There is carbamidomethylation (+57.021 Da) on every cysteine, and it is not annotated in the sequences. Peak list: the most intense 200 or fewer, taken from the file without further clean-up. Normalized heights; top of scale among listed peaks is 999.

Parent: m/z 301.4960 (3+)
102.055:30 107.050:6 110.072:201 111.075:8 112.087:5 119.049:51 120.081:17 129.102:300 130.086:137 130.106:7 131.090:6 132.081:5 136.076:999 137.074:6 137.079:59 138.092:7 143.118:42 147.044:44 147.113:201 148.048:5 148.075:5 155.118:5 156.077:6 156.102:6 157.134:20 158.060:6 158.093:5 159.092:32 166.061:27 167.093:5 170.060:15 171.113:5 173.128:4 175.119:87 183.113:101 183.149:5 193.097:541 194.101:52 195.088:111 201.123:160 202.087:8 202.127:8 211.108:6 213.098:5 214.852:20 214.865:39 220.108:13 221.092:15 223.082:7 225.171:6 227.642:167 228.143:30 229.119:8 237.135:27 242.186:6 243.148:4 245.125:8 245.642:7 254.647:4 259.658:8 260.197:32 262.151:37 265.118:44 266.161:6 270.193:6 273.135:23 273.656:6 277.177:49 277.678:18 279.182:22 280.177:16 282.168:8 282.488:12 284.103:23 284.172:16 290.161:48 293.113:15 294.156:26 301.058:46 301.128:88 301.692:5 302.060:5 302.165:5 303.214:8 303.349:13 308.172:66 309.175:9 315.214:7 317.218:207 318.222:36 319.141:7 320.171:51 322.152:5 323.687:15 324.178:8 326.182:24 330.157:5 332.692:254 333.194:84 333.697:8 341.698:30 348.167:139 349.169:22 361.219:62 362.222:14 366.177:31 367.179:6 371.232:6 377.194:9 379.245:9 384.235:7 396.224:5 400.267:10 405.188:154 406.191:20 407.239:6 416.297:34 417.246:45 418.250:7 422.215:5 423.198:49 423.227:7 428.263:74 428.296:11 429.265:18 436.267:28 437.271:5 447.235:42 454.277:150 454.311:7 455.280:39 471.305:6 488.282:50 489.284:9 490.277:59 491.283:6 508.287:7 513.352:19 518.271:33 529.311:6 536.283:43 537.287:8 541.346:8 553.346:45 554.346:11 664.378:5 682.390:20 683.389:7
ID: GYEVHGIK - 0.55; else GYEVHGLK - 0.45
Precursor neutral mass: 901.466 Da
Labelled peaks (top candidate):
136.076 imm(Y)
193.097 a2+
129.102 y1-H2O+
332.692 y6-H2O++
317.218 y3+
110.072 imm(H)
147.113 y1+
227.642 y4++
201.123 int(EV-CO)
454.277 y4+
348.167 int(EVH-H2O)
130.086 y1-NH3+
195.088 int(HG)
333.194 y6-H2O++ isotope
308.172 int(HGI)
137.079 imm(Y) isotope
194.101 a2+ isotope
423.198 int(EVHG)
277.177 y5++
553.346 y5+
265.118 int(YE-CO)
143.118 int(GI-CO)
455.280 y4+ isotope
318.222 y3+ isotope
260.197 y2+
366.177 int(EVH)
102.055 imm(E)
228.143 y4++ isotope
341.698 y6++
436.267 y4-H2O+
237.135 int(VH)
294.156 int(VHG)
349.169 int(EVH-H2O) isotope
682.390 y6+
277.678 y5++ isotope
221.092 b2+
293.113 int(YE)
282.488 y7+++
554.346 y5+ isotope
309.175 int(HGI) isotope
202.127 int(EV-CO) isotope
111.075 imm(H) isotope
333.697 y6-H2O++ 2nd isotope
229.119 int(EV)
683.389 y6+ isotope
423.227 y7++
130.106 y1-H2O+ isotope
211.108 int(EV-H2O)
242.186 y2-H2O+
407.239 int(VHGI)
131.090 y1-NH3+ isotope
367.179 int(EVH) isotope
664.378 y6-H2O+
167.093 int(HG-CO)
437.271 y4-H2O+ isotope
171.113 int(GI)

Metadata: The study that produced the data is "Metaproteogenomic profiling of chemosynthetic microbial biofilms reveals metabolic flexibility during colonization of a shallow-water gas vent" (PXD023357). The sample: organism: microbial mat metagenome (Epsilon- and Gammaproteobacteria); material: filamentous microbial biofilm; setting: shallow-water marine gas vent, about 3 m depth; extract: total protein, Laemmli buffer and urea, in-gel trypsin digest; method: label-free nanoLC-MS/MS, C18, Q Exactive HF, data-dependent acquisition. Proteolysis was carried out with trypsin.